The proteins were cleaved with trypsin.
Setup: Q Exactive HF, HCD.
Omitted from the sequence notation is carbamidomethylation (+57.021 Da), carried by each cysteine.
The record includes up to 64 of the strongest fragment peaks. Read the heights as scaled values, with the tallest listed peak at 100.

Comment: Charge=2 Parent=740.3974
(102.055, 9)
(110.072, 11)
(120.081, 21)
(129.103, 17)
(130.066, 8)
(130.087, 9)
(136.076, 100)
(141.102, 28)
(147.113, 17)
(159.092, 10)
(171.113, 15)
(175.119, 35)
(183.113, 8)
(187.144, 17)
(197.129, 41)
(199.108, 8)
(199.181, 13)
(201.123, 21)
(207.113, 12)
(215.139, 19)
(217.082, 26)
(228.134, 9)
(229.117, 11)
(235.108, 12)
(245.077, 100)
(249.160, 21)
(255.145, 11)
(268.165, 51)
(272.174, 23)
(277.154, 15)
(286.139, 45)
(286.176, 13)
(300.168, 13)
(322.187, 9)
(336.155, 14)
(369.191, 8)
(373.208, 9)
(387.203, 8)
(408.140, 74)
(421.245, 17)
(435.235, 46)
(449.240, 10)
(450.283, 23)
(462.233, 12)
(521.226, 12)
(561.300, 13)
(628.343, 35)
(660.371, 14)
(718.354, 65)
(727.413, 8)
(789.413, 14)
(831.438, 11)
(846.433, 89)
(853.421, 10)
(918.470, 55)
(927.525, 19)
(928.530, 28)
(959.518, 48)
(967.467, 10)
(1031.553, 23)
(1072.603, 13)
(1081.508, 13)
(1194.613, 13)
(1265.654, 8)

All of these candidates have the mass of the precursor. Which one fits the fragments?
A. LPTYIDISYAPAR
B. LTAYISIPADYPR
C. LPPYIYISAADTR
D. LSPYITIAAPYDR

Option B.

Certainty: 0.99
Peaks accounted for:
136.076: immonium Y
175.119: y1
187.144: a2
197.129: b2-H2O
215.139: b2
255.145: y2-NH3
268.165: b3-H2O
272.174: y2
286.176: b3
336.155: internal TAY
421.245: a4
435.235: y3
449.240: b4
718.354: y6
831.438: y7
918.470: y8
1031.553: y9
1194.613: y10
1265.654: y11
Likely co-fragmented peptide: DEYLIGEVVASER/2 at m/z 740.37, with b2 245.077, b3 408.140, y4 462.233, b4 521.226, y5 561.300, y6 660.371, y7 789.413, y8 846.433, y9 959.518, y10 1072.603